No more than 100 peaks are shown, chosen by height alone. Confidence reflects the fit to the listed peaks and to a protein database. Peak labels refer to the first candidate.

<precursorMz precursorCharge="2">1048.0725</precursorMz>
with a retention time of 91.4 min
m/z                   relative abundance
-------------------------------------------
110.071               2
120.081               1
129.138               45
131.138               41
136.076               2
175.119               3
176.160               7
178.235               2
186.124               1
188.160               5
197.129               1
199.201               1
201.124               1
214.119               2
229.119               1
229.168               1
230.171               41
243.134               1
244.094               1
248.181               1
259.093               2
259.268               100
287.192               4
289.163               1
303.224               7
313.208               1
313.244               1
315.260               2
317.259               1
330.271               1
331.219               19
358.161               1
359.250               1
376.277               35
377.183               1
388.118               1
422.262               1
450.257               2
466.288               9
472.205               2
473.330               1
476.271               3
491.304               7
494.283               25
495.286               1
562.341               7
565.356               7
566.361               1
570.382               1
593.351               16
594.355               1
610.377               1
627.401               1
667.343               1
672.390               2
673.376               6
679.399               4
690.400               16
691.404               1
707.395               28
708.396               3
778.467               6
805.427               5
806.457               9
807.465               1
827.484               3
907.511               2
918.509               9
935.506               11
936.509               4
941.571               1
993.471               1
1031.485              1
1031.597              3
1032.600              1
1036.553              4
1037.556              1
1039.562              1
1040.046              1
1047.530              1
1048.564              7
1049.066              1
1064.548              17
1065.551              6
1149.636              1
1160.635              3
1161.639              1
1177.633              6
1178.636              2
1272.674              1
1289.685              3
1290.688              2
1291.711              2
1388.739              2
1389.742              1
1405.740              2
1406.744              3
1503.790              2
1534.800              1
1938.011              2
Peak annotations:
ion	m/z
y1 +K[TMT6plex]	376.277
y2 +D	491.304
y3 +A	562.341
y4 +Q	690.400
y5 +D	805.427
y6 +L	918.509
y7 +I	1031.597
y8 +E	1160.635
y9 +E	1289.685
y10 +V	1388.739
b1 +[TMT6plex]-T	331.219
b2 +Y	494.283
b3 +V	593.351
b4 +N	707.395
b5 +V	806.457
b6 +E	935.506
b7 +E	1064.548
b8 +I	1177.633
b10 +LD	1405.740
y1-NH3	359.250
y4-H2O	672.390
y4-NH3	673.376
b2-H2O	476.271
a1	303.224
a2	466.288
a3	565.356
a4	679.399
a5	778.467
a6	907.511
a7	1036.553
a8	1149.636
prec-NH3++	1039.562
internal VN-CO	186.124
internal VE-CO	201.124
internal VN	214.119
internal VE	229.119
internal EI	243.134
internal DQ	244.094
internal EE	259.093
internal VEE	358.161
internal YVN	377.183
internal NVEE	472.205
immonium Y	136.076
whole tag	230.171
reporter	129.138
reporter	131.138
b2 M+1	495.286
a3 M+1	566.361
b3 M+1	594.355
y4 M+1	691.404
b4 M+1	708.396
b5 M+1	807.465
b6 M+1	936.509
y7 M+1	1032.600
a7 M+1	1037.556
b7 M+1	1065.551
y8 M+1	1161.639
b8 M+1	1178.636
y9 M+1	1290.688
y10 M+1	1389.742
b10 M+1	1406.744
Suggested sequence: [TMT6plex]-TYVNVEEILDQADK[TMT6plex] 0.99
Elemental formula: C87[13C]8H153N19[15N]2O31 | Calculated mass: 2094.1250 Da | Intensity explained: 73% | Backbone bonds with an ion: 13 of 13 | From protein: Spore photoproduct lyase (splB, P37956) | Organism: Bacillus subtilis | Observed mass: 2094.130 Da

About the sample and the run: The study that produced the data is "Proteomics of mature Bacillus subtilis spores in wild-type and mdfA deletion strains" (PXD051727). Species of origin: Bacillus subtilis PY79. Conditions of this sample: strain: PY79; material: mature spores; extract: high pH reversed-phase peptide fraction; fraction: 2. The proteins underwent trypsin digestion. MS used: Orbitrap Fusion.